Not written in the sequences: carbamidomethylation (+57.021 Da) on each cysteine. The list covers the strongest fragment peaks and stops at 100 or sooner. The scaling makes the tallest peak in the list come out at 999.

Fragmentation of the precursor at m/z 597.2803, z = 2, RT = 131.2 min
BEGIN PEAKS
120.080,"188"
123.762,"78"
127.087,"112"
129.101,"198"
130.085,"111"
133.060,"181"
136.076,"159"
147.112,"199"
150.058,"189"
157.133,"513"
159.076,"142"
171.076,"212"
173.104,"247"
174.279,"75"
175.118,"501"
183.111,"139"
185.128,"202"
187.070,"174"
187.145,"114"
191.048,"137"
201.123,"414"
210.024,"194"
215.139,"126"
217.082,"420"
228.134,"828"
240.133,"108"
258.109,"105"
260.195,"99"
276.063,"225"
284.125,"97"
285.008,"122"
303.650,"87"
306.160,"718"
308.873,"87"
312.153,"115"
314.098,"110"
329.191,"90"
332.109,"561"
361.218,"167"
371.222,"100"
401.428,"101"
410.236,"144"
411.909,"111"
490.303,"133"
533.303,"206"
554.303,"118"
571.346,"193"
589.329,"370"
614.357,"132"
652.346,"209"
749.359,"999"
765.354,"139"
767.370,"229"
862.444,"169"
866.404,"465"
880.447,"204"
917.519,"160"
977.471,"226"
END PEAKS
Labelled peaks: y1 = 175.118, b2 = 217.082, b3-H2O = 314.098, b3 = 332.109, y3 = 361.218, y5 = 589.329, y6 = 749.359, y7 = 862.444, y8 = 977.471
Interpretation: TDDLCLDVSR (prob. 90%)
Modified residues: only the fixed ones | Formula: C47H80N14O20S | Error: +5.6 ppm | From protein: Polypeptide N-acetylgalactosaminyltransferase 13 (GALNT13, Q8IUC8) | Observed mass: 1192.546 Da | Residues whose order the peaks leave open: T1-D2, L6-D7, V8-S9

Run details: The sample material stems from Homo sapiens. The sample was digested using trypsin. Measured on Q Exactive.